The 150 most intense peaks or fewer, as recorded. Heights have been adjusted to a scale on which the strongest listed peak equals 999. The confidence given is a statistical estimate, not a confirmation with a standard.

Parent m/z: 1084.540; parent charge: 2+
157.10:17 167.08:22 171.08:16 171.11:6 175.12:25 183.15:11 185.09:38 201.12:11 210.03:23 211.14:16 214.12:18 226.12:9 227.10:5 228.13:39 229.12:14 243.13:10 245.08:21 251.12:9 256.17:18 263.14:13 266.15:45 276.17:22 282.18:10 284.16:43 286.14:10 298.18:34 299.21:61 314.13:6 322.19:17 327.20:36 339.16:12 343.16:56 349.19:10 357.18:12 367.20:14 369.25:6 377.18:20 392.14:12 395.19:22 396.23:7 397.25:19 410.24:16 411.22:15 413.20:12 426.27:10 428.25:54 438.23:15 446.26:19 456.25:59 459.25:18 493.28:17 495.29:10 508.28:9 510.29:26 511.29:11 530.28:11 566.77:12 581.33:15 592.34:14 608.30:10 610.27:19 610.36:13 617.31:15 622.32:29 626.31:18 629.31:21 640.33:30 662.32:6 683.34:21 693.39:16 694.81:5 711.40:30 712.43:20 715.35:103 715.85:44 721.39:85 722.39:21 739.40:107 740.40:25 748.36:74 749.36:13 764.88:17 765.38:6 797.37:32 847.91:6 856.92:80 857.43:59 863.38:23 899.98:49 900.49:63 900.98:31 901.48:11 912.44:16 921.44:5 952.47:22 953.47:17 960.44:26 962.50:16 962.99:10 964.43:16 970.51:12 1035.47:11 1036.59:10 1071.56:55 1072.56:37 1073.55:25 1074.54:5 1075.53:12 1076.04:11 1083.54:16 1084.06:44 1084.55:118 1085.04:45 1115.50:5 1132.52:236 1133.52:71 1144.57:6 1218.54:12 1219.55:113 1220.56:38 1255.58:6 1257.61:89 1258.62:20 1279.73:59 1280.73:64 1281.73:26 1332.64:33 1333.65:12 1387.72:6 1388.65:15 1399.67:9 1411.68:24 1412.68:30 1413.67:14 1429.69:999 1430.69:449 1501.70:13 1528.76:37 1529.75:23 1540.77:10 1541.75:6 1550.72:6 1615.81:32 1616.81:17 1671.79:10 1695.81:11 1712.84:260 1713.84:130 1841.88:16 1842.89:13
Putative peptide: LGGVEPSVPLSPATN[+0.9840]MSAHFR
Conf.: 0.99
PTMs: deamidation on N15
Chemical formula: C95H150N26O30S
Explained intensity: 75%
Cleavages seen: 18 of 20
From protein: Basement membrane-specific heparan sulfate proteoglycan core protein (HSPG2, P98160)
Residues: 4054-4074
Species: Homo sapiens
Fragment annotation:
- y1, 175.12
- y2, 322.19
- y3, 459.25
- y4, 530.28
- y5, 617.31
- y6, 748.36
- y7, 863.38
- y8, 964.43
- y9, 1035.47
- y10, 1132.52
- y10^2, 566.77
- y11, 1219.55
- y11^2, 610.27
- y12, 1332.64
- y13, 1429.69
- y13^2, 715.35
- y14, 1528.76
- y14^2, 764.88
- y16, 1712.84
- y16^2, 856.92
- y17, 1841.88
- y17^2, 921.44
- b2, 171.11
- b3, 228.13
- b4, 327.20
- b5, 456.25
- b7, 640.33
- b8, 739.40
- y10-17, 1115.50
- y13-18, 1411.68
- y13-17, 1412.68
- y16-17, 1695.81
- y16-18^2, 847.91
- y17-18^2, 912.44
- b5-18, 438.23
- b7-18, 622.32
- b8-18, 721.39
- a4, 299.21
- a5, 428.25
- a8, 711.40
- prec-18^2, 1075.53
- prec^2, 1084.55
- internal GV, 157.10
- internal PS-18, 167.08
- internal PL-28, 183.15
- internal PS, 185.09
- internal LS, 201.12
- internal PL, 211.14
- internal GGV, 214.12
- internal EP, 227.10
- internal VE, 229.12
- internal PSV-18, 266.15
- internal PSV, 284.16
- internal GVE, 286.14
- internal PLS, 298.18
- internal EPS, 314.13
- internal GGVE, 343.16
- internal SPAT, 357.18
- internal VEPS, 413.20
- internal PSVPLS, 581.33
- y13^2 13C, 715.85
- b8-18 13C, 722.39
- b8 13C, 740.40
- y6 13C, 749.36
- y14^2 13C, 765.38
- y16^2 13C, 857.43
- prec-18^2 13C, 1076.04
- prec^2 13C, 1085.04
- y10 13C, 1133.52
- y11 13C, 1220.56
- y12 13C, 1333.65
- y13 13C, 1430.69
- y14 13C, 1529.75
- y16 13C, 1713.84
- y17 13C, 1842.89

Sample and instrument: Species: Homo sapiens. Sample details: material: lung tissue; clinical group: lung adenocarcinoma tumor; method: nanoLC-MS/MS, Q Exactive Plus, data-dependent, label-free. These are HCD spectra.